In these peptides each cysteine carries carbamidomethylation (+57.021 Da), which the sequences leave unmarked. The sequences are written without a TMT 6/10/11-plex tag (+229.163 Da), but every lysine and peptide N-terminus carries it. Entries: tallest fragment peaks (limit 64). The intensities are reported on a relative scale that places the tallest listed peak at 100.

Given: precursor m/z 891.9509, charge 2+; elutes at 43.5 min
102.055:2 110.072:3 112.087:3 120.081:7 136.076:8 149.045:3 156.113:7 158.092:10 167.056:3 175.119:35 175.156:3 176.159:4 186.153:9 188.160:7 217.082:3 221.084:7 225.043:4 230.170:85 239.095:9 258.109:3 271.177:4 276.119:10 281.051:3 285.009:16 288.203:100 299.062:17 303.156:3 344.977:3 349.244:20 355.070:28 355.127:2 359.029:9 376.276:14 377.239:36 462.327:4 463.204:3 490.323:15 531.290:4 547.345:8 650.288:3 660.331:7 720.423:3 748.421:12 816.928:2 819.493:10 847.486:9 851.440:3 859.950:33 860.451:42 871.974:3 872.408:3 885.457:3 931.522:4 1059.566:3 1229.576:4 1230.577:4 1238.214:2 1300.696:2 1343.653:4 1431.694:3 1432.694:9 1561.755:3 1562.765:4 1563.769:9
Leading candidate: FLGSNVM(+15.99)EEQDLR - 99%
Modifications: oxidation on M7; Calculated mass: 1781.8821 Da; Precursor error: +2.9 ppm; Cleavages seen: 9 of 12; Stretches of unproven order: S4-N5, M7-E8, Q10-D11
Assigned peaks:
102.055 2 Imm-E
110.072 3 n/a
112.087 3 Imm-R-NH3
120.081 7 Imm-F
136.076 8 n/a
149.045 3 n/a
156.113 7 n/a
158.092 10 y1-NH3
167.056 3 n/a
175.119 35 y1
175.156 3 n/a
176.159 4 n/a
186.153 9 n/a
188.160 7 n/a
217.082 3 n/a
221.084 7 n/a
225.043 4 n/a
230.170 85 cleaved tag
239.095 9 n/a
258.109 3 n/a
271.177 4 y2-NH3
276.119 10 n/a
281.051 3 n/a
285.009 16 n/a
288.203 100 y2
299.062 17 n/a
303.156 3 n/a
344.977 3 n/a
349.244 20 a1
355.070 28 n/a
355.127 2 n/a
359.029 9 n/a
376.276 14 n/a
377.239 36 b1
462.327 4 a2
463.204 3 n/a
490.323 15 b2
531.290 4 y4
547.345 8 b3
650.288 3 n/a
660.331 7 y5
720.423 3 a5
748.421 12 b5
816.928 2 n/a
819.493 10 a6
847.486 9 b6
851.440 3 n/a
859.950 33 precursor-CH4SO++
860.451 42 precursor-CH4SO++ isotope
871.974 3 n/a
872.408 3 y7-CH4SO
885.457 3 n/a
931.522 4 n/a
1059.566 3 b8-CH4SO
1229.576 4 y11-CH4SO
1230.577 4 y11-CH4SO isotope
1238.214 2 n/a
1300.696 2 n/a
1343.653 4 n/a
1431.694 3 b11-CH4SO
1432.694 9 n/a
1561.755 3 n/a
1562.765 4 n/a
1563.769 9 n/a

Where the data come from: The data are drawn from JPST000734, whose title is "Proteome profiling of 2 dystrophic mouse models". Sample organism: Mus musculus. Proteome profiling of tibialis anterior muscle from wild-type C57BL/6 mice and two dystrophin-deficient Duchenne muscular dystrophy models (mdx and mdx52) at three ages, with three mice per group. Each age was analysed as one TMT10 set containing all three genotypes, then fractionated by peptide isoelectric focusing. The sample: strain: C57BL/6 background; material: tibialis anterior muscle; health: mixed: healthy and Duchenne muscular dystrophy models; multiplexed genotypes: wild type, mdx, mdx52 (3 mice each); fraction: IEF fraction 27. Enzyme: trypsin. Spectra from Q Exactive, fragmentation method HCD.